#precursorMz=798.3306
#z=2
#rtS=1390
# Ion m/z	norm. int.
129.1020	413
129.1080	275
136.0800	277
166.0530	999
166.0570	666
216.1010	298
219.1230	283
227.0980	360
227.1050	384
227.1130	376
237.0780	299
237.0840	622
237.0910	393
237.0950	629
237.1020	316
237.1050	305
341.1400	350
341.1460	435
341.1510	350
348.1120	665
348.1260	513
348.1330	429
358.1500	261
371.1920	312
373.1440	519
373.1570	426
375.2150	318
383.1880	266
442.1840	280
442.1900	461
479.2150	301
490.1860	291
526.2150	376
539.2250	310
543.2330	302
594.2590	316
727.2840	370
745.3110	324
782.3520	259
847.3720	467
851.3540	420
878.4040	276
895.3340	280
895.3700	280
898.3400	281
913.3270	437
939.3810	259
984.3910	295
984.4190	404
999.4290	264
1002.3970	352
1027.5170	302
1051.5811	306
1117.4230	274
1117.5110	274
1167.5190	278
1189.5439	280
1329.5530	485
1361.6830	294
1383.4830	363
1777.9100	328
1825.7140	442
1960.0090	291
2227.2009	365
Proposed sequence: SDPENTTWADIEAM(+15.99), probability 90%
Modified residues: oxidation on M14
Molecular formula: C66H98N16O28S
Error: +0.6 ppm
Explained intensity: 20%
Bond coverage: 6 of 13
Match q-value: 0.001
Source protein: Next to BRCA1 gene 1 protein (NBR1, Q14596)
Position in protein: 21-34
Species: Homo sapiens
Residues whose order the peaks leave open: S1-E4, N5-T7, W8-A9, I11-E12
What each peak is:
166.0530,y1
237.0910,y2
479.2150,y4
851.3540,y7
1167.5190,y10
745.3110,b7
1002.3970,b9
1117.4230,b10
348.1260,y3-H2O
727.2840,b7-H2O
984.4190,b9-H2O

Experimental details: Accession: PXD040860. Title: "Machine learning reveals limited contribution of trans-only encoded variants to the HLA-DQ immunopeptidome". The specimen is from Homo sapiens. The sample: run type: fraction series; strain: IHW09084; material: HLA-homozygous B lymphoblastoid cells; medium: RPMI with 15% fetal bovine serum and sodium pyruvate; extract: HLA-DQ-bound peptides (SPVL3 antibody affinity eluate); fraction: RP-HPLC fraction 24. Was there a digestion step? No, the peptides were measured without protease treatment. Measurements were performed with TripleTOF 5600 as the instrument.